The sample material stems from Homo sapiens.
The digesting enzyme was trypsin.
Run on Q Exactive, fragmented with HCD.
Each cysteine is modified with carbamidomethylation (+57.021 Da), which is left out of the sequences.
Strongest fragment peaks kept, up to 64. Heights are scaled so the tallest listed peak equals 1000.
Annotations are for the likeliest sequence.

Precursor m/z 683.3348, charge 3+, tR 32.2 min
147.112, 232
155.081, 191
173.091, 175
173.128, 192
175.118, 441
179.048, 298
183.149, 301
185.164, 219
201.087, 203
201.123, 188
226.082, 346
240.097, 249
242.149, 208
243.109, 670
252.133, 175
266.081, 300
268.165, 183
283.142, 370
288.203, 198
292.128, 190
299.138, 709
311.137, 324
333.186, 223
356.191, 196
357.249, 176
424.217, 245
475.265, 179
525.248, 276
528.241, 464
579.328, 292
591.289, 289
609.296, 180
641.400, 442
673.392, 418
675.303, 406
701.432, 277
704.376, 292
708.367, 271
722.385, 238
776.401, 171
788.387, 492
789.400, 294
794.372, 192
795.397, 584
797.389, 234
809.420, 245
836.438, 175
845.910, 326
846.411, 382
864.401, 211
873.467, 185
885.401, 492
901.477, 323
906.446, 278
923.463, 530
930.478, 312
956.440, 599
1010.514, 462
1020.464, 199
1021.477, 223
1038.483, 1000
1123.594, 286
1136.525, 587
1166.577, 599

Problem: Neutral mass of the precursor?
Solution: Neutral mass: 2046.983 Da; formula: (m/z − 1.00728) × 3.

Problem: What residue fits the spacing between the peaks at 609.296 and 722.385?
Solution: The residue mass of leucine or isoleucine (L/I) is 113.084, which matches the gap of 113.089.

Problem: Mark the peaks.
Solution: 147.112: y1, 240.097: b2-NH3, 242.149: int LAG, 243.109: int AGN, 252.133: int PPG, 268.165: int PGL, 356.191: int LAGN, 424.217: int QTPP, 525.248: int PPGLC, 528.241: y4, 591.289: b6-H2O, 609.296: b6, 704.376: b7-H2O, 722.385: b7, 788.387: y15-H2O²⁺, 797.389: y15²⁺, 845.910: y16²⁺, 846.411: y16²⁺+i, 864.401: b8-H2O, 885.401: y8, 956.440: y9, 1166.577: y11

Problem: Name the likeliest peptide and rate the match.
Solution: QQTPPGLCPLAGNSVHEDK
Chance of being right: 0.99

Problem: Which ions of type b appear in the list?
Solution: b6 and b7.

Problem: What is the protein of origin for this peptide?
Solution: Oligoribonuclease, mitochondrial (REXO2, Q9Y3B8), residues 130 to 148.